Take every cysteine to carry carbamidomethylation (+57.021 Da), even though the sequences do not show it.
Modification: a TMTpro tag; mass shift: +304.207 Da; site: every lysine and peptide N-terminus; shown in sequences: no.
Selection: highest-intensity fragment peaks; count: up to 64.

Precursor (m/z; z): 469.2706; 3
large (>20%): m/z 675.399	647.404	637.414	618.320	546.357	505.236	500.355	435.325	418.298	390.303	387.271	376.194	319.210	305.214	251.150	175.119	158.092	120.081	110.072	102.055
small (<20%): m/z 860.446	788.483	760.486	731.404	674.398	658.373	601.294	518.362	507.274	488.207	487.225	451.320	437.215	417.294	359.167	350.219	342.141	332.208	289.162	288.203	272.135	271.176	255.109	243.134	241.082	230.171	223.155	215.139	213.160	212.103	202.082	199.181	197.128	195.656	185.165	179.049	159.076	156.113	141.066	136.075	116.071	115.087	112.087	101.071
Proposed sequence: LQELLESNR [high]
Mods: only the fixed ones
Molecular formula: C54[13C]7H105N15[15N]2O20
Precursor mass error: +0.2 ppm
Intensity explained: 62%
Source protein: Bublin coiled-coil protein (BBLN, Q9BUW7)
Residues: 56-64
Taxon: Homo sapiens
Measured neutral mass: 1404.790 Da
Labelled peaks:
- 418.298: b1+
- 675.399: b3+
- 618.320: y5+
- 505.236: y4+
- 546.357: b2+
- 175.119: y1+
- 376.194: y3+
- 305.214: tag ion
- 102.055: Imm-E
- 390.303: a1+
- 647.404: a3+
- 158.092: y1-NH3+
- 731.404: y6+
- 101.071: Imm-Q
- 487.225: y4-H2O+
- 215.139: internal-EL-CO
- 272.135: y2-NH3+
- 359.167: y3-NH3+
- 788.483: b4+
- 243.134: internal-EL
- 112.087: Imm-R-NH3
- 860.446: y7+
- 518.362: a2+
- 488.207: y4-NH3+
- 202.082: internal-SN
- 658.373: b3-NH3+
- 289.162: y2+
- 760.486: a4+
- 601.294: y5-NH3+

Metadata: Sample species: Homo sapiens. Sample details: strain: PC3; fraction: 12. Enzyme: trypsin. The fragmentation method was HCD, and the measurements were made on Q Exactive.